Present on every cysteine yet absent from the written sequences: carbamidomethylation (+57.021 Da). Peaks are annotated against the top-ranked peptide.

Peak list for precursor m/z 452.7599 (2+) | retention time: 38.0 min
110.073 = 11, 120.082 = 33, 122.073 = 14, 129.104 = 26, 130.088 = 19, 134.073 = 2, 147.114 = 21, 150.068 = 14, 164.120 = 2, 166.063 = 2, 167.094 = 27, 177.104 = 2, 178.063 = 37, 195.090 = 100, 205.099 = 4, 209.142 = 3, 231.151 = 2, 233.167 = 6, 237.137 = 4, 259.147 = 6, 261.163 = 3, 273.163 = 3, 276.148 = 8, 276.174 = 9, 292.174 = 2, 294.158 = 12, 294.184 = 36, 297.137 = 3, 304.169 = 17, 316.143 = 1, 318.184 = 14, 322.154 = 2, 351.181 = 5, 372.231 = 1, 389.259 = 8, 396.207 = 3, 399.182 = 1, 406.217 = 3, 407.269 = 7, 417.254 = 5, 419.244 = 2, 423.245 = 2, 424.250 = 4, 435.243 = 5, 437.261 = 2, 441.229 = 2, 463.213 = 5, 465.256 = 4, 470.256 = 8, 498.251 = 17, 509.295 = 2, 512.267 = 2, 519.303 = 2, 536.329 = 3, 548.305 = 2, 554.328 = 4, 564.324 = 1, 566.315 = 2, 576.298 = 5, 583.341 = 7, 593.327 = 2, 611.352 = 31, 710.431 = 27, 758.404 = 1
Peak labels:
147.114  y1
294.184  y2
407.269  y3
710.431  y6
424.250  y7++
195.090  b2
294.158  b3
351.181  b4
498.251  b5
758.404  b7
129.104  y1-H2O
130.088  y1-NH3
276.174  y2-H2O
389.259  y3-H2O
536.329  y4-H2O
276.148  b3-H2O
593.327  b6-H2O
167.094  a2
470.256  a5
177.104  internal-GF-CO
205.099  internal-GF
209.142  internal-HV-CO
233.167  internal-FI-CO
237.137  internal-HV
261.163  internal-FI
304.169  internal-VGF
318.184  internal-GFI
417.254  internal-VGFI
441.229  internal-HVGF
465.256  internal-GFIF
110.073  imm(H)
120.082  imm(F)
Rank 1: GHVGFIFK
Reliability: firm, 99%
Modified residues: none; Molecular formula: C45H65N11O9; Explained intensity: 72%; Organism: Homo sapiens; Measured neutral mass: 903.505 Da

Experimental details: Derived from Homo sapiens. Fragmentation | HCD.